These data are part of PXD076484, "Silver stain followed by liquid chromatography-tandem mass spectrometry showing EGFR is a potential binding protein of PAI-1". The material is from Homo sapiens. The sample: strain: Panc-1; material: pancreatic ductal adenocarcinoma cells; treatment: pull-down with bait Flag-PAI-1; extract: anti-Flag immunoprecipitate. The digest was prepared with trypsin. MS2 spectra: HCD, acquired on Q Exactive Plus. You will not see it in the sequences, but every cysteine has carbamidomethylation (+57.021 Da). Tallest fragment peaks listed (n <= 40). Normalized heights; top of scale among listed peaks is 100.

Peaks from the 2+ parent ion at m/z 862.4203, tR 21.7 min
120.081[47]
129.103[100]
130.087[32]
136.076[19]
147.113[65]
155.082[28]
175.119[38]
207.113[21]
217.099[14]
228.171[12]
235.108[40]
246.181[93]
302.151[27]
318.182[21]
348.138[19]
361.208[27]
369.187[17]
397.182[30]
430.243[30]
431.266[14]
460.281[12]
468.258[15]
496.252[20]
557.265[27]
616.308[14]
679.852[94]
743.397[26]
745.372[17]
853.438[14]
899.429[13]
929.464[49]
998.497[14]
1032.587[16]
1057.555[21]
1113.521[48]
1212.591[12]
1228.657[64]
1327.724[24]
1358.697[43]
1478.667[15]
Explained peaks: 147.113 (y1), 246.181 (y2), 361.208 (y3), 460.281 (y4), 743.397 (y7), 929.464 (y9), 1057.555 (y10), 1358.697 (y13), 679.852 (y13^2+), 745.372 (y14^2+), 235.108 (b2), 1478.667 (b14), 129.103 (y1-H2O), 130.087 (y1-NH3), 228.171 (y2-H2O), 217.099 (b2-H2O), 348.138 (b3-H2O), 207.113 (a2), 155.082 (internal-PG), 302.151 (internal-PGF), 430.243 (internal-PGFK), 616.308 (internal-PGFKGE), 120.081 (imm. F)
Rank 1: FSMPGFKGEGPEVDVK, 99%
Modified residues: none | Theoretical neutral mass: 1722.8287 Da | Matched intensity: 68% | Species: Homo sapiens | Neutral mass: 1722.826 Da | Residues the ladder does not order: F1-S2, P4-F6, G8-E9, G10-E12